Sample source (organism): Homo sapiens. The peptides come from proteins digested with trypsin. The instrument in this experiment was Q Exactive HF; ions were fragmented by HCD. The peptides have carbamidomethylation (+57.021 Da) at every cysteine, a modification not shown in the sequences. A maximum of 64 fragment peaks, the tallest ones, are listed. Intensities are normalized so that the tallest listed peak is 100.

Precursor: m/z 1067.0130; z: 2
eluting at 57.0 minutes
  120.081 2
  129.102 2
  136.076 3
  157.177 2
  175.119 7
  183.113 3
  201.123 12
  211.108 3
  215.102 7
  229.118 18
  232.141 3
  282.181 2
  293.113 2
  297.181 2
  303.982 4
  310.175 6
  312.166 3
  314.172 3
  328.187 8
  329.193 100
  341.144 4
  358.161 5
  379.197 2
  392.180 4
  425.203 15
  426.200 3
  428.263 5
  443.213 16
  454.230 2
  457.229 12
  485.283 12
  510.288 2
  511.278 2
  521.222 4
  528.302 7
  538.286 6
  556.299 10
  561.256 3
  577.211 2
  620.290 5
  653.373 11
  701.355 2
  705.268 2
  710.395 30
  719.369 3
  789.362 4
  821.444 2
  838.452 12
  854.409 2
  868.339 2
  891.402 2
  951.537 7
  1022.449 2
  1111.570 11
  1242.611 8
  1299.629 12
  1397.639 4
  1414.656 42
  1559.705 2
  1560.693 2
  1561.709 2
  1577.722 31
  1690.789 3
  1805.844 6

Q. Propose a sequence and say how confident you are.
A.
1) EVVDLYN[+0.9840]GMCLQGPAGVPGR (99%)

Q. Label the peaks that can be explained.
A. 136.076 immonium Y, 175.119 y1, 201.123 a2, 211.108 b2-H2O, 215.102 internal VD, 229.118 b2, 232.141 y2, 310.175 b3-H2O, 312.166 y3-NH3, 314.172 internal VVD, 328.187 b3, 329.193 y3, 392.180 internal DLY, 425.203 b4-H2O, 428.263 y4, 443.213 b4, 485.283 y5, 528.302 a5, 538.286 b5-H2O, 556.299 b5, 653.373 y7, 701.355 b6-H2O, 710.395 y8, 789.362 y15^2, 838.452 y9, 891.402 b8, 951.537 y10, 1022.449 b9, 1111.570 y11, 1242.611 y12, 1299.629 y13, 1397.639 y14-NH3, 1414.656 y14, 1690.789 y16, 1805.844 y17

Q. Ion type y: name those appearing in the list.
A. y1, y2, y3, y4, y5, y7, y8, y9, y10, y11, y12, y13, y14, y15, y16 and y17.

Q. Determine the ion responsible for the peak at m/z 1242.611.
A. Peak m/z 1242.611 -> y12: the last 12 residues (MCLQGPAGVPGR), charge 1+.

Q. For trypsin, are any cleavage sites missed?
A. No, none.

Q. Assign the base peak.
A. Peak m/z 329.193 -> y3: the last 3 residues (PGR), charge 1+.